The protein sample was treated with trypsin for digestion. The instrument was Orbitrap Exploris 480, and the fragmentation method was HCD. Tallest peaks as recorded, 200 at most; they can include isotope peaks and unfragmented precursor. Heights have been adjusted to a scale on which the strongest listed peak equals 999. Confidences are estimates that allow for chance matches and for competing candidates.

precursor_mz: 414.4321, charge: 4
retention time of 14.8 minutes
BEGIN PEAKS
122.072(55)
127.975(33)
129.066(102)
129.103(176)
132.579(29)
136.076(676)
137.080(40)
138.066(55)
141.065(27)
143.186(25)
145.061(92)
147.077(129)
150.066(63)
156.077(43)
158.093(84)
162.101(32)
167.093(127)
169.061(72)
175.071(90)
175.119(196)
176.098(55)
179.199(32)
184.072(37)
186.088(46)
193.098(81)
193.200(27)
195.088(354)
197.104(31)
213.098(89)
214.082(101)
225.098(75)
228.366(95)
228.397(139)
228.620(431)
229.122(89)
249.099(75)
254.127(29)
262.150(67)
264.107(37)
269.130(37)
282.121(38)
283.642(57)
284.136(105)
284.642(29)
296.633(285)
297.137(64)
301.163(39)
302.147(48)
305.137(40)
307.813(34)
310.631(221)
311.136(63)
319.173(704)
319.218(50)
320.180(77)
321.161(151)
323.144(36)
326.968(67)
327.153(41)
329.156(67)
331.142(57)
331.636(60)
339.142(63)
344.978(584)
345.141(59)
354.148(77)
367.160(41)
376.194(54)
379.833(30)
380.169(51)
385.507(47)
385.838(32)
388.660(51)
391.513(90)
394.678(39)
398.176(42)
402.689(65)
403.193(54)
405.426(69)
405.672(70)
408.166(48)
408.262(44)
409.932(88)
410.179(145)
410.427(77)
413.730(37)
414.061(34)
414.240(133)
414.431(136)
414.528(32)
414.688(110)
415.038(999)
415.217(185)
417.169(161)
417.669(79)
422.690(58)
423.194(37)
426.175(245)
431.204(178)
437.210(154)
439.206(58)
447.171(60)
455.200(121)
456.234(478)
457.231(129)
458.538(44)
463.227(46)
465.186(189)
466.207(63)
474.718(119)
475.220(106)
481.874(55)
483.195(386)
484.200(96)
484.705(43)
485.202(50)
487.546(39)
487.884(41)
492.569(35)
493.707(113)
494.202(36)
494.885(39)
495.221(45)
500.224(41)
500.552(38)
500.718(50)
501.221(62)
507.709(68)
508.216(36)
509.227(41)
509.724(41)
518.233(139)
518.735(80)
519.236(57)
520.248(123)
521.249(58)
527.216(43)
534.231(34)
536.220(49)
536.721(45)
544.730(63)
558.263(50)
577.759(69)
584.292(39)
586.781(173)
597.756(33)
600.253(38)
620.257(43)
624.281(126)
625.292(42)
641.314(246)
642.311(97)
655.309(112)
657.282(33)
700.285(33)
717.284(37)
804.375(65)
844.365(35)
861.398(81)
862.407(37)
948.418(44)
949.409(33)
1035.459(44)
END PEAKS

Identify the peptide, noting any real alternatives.
- HGSGSGHSSGYGQHGSR (0.99)

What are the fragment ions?
319.173 y3
136.076 imm. Y
456.234 y4
228.620 y4²⁺
483.195 b6
195.088 b2
641.314 y6
426.175 b5
310.631 b7²⁺
175.119 y1
465.186 b15³⁺
431.204 y8²⁺
417.169 b10-H2O²⁺
321.161 y6²⁺
410.179 precursor-NH3⁴⁺
518.233 y10²⁺
414.431 precursor⁴⁺
147.077 SS-CO internal
167.093 a2
624.281 y6-NH3
455.200 a6
474.718 y9²⁺
475.220 y9²⁺ M+1
284.136 y5-NH3²⁺
642.311 y6 M+1
484.200 b6 M+1
145.061 GS internal
175.071 SS internal
391.513 y11³⁺
229.122 y4²⁺ M+1
409.932 precursor-H2O⁴⁺
158.093 y1-NH3
861.398 y8
518.735 y10²⁺ M+1
417.669 b10-H2O²⁺ M+1
320.180 y3 M+1
354.148 b8²⁺
410.427 precursor-NH3⁴⁺ M+1
225.098 HS internal
577.759 y11-H2O²⁺
507.709 b11²⁺
262.150 y2
804.375 y7
402.689 y7²⁺
339.142 b4
466.207 y9-NH3²⁺
345.141 b8-H2O²⁺
439.206 y4-NH3
422.690 y8-NH3²⁺
519.236 y10²⁺ M+2
283.642 y5-H2O²⁺
403.193 y7²⁺ M+1
380.169 y16⁴⁺
388.660 b9-H2O²⁺
485.202 b6 M+2
536.220 b12²⁺
408.166 b5-H2O
302.147 y3-NH3
186.088 GQ internal
536.721 b12²⁺ M+1
1035.459 y10
948.418 y9
458.538 y14³⁺
620.257 b7
527.216 b12-H2O²⁺
398.176 a5
509.227 y10-H2O²⁺
487.884 y15³⁺ M+1
509.724 y10-H2O²⁺ M+1
137.080 imm. Y M+1
487.546 y15³⁺
584.292 y5
301.163 y3-H2O
600.253 b13²⁺
282.121 b3
423.194 y8-NH3²⁺ M+1
862.407 y8 M+1
264.107 b3-H2O
494.202 b16³⁺
323.144 GQH internal
508.216 b11²⁺ M+1
844.365 y8-NH3
197.104 HS-CO internal
254.127 a3